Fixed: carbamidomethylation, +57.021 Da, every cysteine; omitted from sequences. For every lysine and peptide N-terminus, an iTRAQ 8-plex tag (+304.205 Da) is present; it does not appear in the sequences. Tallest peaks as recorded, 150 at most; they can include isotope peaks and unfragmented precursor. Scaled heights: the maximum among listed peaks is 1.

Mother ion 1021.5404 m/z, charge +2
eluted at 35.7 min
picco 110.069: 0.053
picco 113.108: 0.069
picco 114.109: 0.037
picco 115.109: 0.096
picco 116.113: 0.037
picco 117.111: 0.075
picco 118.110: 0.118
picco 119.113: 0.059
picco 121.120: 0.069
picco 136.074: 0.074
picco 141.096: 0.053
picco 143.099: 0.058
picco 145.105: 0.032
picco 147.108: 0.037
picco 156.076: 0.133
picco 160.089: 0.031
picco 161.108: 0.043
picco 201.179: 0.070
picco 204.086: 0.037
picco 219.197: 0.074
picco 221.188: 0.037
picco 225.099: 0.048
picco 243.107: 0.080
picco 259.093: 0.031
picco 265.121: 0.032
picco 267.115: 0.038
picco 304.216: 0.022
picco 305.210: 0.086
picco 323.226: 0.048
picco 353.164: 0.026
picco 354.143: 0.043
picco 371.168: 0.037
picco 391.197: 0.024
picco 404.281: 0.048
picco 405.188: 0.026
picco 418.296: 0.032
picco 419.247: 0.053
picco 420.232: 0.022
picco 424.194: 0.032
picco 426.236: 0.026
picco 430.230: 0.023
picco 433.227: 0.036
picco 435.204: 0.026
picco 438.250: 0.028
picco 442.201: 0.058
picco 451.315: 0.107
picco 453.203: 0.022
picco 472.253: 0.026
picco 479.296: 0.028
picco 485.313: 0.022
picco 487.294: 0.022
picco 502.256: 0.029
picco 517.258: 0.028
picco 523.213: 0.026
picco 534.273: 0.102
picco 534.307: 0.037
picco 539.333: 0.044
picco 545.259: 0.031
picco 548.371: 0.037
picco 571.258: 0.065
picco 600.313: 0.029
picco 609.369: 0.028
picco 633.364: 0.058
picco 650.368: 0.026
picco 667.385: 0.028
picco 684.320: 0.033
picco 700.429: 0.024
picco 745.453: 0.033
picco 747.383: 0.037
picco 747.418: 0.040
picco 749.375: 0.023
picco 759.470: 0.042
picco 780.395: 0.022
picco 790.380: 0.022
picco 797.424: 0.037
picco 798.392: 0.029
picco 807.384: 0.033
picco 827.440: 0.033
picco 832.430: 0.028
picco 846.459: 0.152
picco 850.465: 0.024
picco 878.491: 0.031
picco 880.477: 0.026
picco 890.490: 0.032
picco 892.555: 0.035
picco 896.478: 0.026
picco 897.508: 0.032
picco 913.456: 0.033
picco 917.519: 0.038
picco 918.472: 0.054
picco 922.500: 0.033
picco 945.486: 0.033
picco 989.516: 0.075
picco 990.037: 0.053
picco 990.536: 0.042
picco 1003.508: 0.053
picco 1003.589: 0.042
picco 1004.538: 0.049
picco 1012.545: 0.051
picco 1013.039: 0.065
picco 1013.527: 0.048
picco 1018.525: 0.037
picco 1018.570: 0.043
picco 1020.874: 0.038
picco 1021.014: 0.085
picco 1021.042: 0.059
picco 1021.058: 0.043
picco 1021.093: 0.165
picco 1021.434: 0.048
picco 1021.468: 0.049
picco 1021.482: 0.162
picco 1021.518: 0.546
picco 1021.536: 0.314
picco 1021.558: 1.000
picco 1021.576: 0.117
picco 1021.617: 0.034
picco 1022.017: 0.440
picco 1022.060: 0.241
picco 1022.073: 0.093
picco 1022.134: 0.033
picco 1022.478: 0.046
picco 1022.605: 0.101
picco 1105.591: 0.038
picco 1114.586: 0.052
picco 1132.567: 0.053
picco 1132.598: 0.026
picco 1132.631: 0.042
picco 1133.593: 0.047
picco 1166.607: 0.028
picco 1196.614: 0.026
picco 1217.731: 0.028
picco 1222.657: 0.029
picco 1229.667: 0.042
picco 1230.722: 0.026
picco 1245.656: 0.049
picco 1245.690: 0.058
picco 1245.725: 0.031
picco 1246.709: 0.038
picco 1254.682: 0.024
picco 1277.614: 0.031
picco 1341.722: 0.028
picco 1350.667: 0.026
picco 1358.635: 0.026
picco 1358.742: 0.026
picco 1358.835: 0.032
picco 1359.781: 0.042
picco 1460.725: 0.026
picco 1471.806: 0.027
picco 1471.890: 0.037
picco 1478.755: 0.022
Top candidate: NDVNVATNILLEAQSH
Probability: 0.99
Elemental formula: C80[13C]7H144N25[15N]O30
Monoisotopic mass: 2041.0747 Da
Precursor mass error: -4.1 ppm
Neutral mass: 2041.066 Da
Peak annotations: {"1021.536": "parent^2", "846.459": "b5", "156.076": "y1", "118.110": "tag reporter", "534.273": "b2", "115.109": "tag reporter", "305.210": "whole tag", "243.107": "y2", "117.111": "tag reporter", "121.120": "tag reporter", "113.108": "tag reporter", "1013.039": "parent-18^2 iso1", "571.258": "y5", "119.113": "tag reporter", "442.201": "y4", "1245.690": "b9", "110.069": "H immonium", "419.247": "b1", "1114.586": "b8-18", "1012.545": "parent-18^2", "225.099": "y2-18", "354.143": "y3-17", "114.109": "tag reporter", "797.424": "y7", "1018.525": "b7", "747.383": "b4", "116.113": "tag reporter", "371.168": "y3", "684.320": "y6", "424.194": "y4-18", "517.258": "b2-17", "1341.722": "b10-17", "1471.806": "b11", "1196.614": "y11", "1358.742": "b10", "1132.598": "b8", "780.395": "y7-17"}

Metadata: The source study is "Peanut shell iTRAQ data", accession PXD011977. Sample organism: Arachis hypogaea. Conditions of this sample: run type: fraction series; material: shell; extract: high-pH reversed-phase peptide fraction; itraq channels: mixed treatment conditions. The proteins had been digested by trypsin. Measurements were performed with TripleTOF 5600 as the instrument.